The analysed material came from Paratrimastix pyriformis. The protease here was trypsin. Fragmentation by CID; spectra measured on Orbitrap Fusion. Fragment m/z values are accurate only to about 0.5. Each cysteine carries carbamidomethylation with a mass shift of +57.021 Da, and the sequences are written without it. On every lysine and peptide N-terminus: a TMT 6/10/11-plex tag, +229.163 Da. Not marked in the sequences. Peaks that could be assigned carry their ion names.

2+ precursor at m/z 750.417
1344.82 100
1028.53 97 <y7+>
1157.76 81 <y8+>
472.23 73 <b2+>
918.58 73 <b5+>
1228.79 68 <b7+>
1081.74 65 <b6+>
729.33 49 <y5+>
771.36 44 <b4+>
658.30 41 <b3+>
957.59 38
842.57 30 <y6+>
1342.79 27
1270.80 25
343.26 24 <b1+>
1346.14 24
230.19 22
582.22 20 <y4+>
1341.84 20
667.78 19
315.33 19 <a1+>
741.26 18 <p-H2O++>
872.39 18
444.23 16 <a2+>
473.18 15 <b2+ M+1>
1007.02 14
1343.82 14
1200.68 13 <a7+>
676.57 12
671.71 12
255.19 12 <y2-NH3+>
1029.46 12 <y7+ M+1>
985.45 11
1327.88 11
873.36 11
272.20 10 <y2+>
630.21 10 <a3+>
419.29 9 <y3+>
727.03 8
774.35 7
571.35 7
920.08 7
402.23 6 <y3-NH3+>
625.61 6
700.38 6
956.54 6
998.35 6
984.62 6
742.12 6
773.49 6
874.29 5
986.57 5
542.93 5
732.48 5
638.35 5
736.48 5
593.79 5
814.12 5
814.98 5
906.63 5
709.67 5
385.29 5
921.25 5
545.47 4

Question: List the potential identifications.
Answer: LEWLFYFPR [very high, 99%]